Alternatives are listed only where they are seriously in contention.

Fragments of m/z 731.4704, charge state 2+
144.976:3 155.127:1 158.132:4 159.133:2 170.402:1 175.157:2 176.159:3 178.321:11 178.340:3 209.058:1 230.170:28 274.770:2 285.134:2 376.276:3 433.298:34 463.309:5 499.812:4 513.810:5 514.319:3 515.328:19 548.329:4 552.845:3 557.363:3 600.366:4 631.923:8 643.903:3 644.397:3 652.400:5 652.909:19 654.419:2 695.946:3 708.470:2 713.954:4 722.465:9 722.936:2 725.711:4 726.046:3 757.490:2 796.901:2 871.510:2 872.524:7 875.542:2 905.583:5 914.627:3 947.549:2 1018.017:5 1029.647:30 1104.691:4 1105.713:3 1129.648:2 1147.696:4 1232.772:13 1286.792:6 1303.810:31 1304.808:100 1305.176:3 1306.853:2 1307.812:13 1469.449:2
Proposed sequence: AQK(+229.16)K(+229.16)DGK(+229.16)
Probability: 99%
Alternative assignments: none in contention
PTMs: a TMT 6/10/11-plex tag on K3, a TMT 6/10/11-plex tag on K4 and a TMT 6/10/11-plex tag on K7
Formula: C56[13C]12H119N14[15N]3O17
Theoretical neutral mass: 1460.9283 Da
Explained intensity: 32%
Bond coverage: 5 of 6
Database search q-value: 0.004
Marked peaks: {"y_1": 376.276, "y_2": 433.298, "y_3": 548.329, "y_4": 905.583, "y_5++": 631.923, "b_3": 557.363, "b_4": 914.627, "b_5": 1029.647, "b_5++": 515.328, "precursor-H2O++": 722.465, "tag ion": 230.170}

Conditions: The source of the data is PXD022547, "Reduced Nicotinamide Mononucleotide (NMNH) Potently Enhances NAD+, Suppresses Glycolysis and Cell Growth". The sample analysed here came from Homo sapiens. Recorded for this sample: material: cultured cells. Enzymatic digestion was performed using trypsin. Measured on Orbitrap Fusion Lumos (HCD).